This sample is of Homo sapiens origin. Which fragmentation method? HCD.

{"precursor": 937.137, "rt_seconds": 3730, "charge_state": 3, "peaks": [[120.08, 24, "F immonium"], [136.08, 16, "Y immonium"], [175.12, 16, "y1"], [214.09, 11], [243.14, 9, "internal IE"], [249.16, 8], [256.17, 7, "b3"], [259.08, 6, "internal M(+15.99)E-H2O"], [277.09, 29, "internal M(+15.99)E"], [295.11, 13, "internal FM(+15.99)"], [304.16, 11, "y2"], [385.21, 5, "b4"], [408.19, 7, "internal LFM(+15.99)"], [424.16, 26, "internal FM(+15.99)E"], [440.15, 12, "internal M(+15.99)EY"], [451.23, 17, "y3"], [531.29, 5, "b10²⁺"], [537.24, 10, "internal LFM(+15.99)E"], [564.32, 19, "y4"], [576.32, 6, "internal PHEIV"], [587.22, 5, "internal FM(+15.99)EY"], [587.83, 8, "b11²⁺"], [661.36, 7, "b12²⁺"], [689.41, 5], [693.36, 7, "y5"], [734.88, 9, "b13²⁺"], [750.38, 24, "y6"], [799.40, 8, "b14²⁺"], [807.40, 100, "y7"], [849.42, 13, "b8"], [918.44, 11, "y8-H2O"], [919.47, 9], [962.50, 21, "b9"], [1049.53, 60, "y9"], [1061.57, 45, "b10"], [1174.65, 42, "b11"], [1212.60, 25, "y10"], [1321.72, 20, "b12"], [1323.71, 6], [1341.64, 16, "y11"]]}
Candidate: AAIETPHEIVLFM(+15.99)EYIEGGELFER 0.99
Elemental formula: C128H193N29O40S; Backbone bonds with an ion: 17 of 23; Species: Homo sapiens; Neutral mass: 2808.389 Da; Order not fixed by the main ion series: A1-I3, T5-E8, I16-E17